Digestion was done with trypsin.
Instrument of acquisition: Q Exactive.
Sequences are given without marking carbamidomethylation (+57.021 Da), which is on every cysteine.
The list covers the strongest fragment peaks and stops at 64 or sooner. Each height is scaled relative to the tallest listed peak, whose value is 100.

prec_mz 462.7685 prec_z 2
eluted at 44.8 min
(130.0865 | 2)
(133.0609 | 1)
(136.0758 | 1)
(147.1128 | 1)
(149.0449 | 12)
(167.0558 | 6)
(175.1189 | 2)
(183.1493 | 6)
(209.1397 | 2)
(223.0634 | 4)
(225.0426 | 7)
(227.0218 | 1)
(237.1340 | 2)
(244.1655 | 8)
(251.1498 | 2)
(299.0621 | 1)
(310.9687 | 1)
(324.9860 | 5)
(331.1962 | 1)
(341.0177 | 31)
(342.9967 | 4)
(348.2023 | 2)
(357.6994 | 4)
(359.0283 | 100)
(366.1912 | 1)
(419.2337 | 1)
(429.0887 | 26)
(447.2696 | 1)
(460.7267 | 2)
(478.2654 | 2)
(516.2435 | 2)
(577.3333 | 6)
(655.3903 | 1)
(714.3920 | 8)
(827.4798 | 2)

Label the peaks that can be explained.
y1-NH3 = 130.0865 | y1 = 147.1128 | a2 = 183.1493 | y2 = 244.1655 | y3 = 331.1962 | b3 = 348.2023 | y6^2 = 357.6994 | b4 = 447.2696 | y4 = 478.2654 | y5 = 577.3333 | y6 = 714.3920 | y7 = 827.4798

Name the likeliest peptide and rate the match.
PLHVFSPK (confidence 99%)

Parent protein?
Isoform 2 of PDZ and LIM domain protein 5 (Pdlim5, Q8CI51-2), residues 311 to 318 (not unique: other genes encoding it, 2).

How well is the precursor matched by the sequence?
-0.5 ppm, based on a calculated m/z of 462.7687.

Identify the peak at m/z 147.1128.
At m/z 147.1128 the ion is y1, which denotes the last residue (K), charge 1+.

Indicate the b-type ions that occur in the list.
b3 and b4.